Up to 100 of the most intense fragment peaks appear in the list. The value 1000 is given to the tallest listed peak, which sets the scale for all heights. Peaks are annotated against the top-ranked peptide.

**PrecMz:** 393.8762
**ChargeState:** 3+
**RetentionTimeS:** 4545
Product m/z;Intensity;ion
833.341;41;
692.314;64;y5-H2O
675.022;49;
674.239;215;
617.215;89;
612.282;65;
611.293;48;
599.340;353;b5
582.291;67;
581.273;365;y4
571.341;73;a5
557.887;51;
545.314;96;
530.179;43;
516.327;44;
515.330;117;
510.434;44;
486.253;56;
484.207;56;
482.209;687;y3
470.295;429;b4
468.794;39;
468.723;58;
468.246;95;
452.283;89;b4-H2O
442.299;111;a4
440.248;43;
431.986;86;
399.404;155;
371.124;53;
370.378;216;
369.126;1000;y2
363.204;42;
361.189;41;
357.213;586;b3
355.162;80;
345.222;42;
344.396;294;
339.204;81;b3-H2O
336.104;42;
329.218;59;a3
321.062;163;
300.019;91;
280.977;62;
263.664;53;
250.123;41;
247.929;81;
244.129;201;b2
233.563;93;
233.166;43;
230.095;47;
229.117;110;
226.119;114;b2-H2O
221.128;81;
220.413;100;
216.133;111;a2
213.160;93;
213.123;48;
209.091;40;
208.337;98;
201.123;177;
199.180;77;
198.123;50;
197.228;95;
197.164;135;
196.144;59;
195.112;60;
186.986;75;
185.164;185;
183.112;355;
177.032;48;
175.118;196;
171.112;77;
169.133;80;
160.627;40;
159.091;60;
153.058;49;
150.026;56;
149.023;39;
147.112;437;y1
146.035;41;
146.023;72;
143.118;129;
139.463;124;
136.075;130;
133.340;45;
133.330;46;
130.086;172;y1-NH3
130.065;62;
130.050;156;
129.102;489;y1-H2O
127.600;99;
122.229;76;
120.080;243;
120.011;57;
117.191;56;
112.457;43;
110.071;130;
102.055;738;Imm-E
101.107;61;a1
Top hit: KDILEVIC[+119.0041]K (prob. 0.90)
Molecular formula: C50H90N12O16S2
Calculated monoisotopic mass: 1178.6039 Da
Intensity explained: 47%
Backbone bonds with an ion: 7 of 8
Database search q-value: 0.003
From protein: Cell division topological specificity factor (minE, P0A736)
Protein positions: 44-52

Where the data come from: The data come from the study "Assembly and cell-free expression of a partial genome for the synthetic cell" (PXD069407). The protease here was trypsin. Instrument = Q Exactive.